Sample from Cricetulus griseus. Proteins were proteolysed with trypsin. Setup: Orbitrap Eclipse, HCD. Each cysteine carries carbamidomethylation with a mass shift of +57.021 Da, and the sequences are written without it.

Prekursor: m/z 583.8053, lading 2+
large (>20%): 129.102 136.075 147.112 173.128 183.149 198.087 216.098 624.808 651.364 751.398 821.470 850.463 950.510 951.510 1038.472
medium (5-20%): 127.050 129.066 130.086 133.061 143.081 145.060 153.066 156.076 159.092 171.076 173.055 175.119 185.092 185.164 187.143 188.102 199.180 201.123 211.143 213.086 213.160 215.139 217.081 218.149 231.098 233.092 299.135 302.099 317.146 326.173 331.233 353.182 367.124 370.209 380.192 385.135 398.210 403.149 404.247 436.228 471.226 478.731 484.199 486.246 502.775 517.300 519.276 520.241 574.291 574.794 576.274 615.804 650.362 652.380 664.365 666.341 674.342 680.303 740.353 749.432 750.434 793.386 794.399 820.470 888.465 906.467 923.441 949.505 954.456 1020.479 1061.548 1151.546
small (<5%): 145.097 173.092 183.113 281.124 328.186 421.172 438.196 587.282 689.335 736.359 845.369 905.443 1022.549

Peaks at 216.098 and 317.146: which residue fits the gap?
The peaks are 101.048 apart, matching threonine (T) with residue mass 101.048.

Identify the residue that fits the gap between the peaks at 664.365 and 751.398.
Difference 87.033, in line with serine (S) (residue mass 87.032).

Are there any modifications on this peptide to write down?
None.

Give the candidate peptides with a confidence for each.
GSATVSFGELAK - confident

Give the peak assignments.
{"751.40": "y7", "129.10": "y1-H2O", "850.46": "y8", "951.51": "y9", "216.10": "b3", "198.09": "b3-H2O", "147.11": "y1", "299.14": "b4-H2O", "145.06": "b2", "664.37": "y6", "188.10": "a3", "574.79": "precursor-H2O^2", "517.30": "y5", "130.09": "y1-NH3", "201.12": "y2-NH3", "317.15": "b4", "218.15": "y2", "127.05": "b2-H2O", "502.78": "y10-H2O^2", "331.23": "y3", "1022.55": "y10", "421.17": "internal SFGE"}

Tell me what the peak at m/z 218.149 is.
The peak at m/z 218.149 is y2: the last 2 residues (AK), charge 1+.

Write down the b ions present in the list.
b2, b3 and b4.